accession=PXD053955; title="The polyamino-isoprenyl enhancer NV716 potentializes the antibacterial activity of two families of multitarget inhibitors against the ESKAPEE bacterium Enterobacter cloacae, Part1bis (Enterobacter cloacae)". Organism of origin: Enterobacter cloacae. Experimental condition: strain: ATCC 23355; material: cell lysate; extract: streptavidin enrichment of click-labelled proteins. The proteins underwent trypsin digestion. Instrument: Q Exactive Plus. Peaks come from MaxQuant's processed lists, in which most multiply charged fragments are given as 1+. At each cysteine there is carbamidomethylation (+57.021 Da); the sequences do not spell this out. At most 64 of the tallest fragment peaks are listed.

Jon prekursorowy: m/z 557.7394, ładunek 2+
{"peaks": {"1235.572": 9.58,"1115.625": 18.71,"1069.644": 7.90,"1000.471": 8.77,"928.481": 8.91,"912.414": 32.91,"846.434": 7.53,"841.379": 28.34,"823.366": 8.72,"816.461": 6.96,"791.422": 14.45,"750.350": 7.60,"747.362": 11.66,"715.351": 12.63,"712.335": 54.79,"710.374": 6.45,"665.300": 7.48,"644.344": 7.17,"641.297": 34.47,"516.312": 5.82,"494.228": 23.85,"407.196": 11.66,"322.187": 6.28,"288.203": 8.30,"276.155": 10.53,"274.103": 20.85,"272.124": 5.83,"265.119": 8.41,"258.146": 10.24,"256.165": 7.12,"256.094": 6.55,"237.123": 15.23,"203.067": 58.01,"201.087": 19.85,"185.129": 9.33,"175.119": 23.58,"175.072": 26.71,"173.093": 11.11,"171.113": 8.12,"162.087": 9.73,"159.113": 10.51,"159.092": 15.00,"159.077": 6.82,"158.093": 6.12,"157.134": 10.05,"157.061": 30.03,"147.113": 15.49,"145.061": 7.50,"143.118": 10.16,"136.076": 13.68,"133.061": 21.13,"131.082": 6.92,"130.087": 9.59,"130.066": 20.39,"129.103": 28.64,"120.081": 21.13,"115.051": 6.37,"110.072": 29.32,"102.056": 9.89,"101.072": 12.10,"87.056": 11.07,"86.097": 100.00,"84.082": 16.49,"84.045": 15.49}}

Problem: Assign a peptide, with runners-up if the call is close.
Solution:
* SDAEAFSMEK [very high]

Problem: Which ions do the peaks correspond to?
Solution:
84.05	E-H2O immonium
84.08	K-NH3 immonium
102.06	E immonium
120.08	F immonium
129.10	y1-H2O
130.09	y1-NH3
147.11	y1
175.07	a2
203.07	b2
256.09	b3-H2O
258.15	y2-H2O
272.12	internal-AEA
274.10	b3
276.16	y2
407.20	y3
494.23	y4
641.30	y5
712.34	y6
823.37	y7-H2O
841.38	y7
912.41	y8

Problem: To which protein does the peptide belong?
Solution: Magnesium and cobalt efflux protein CorC (corC, A0A144PAP2), residues 143 to 152 (not unique: other genes encoding it, 4).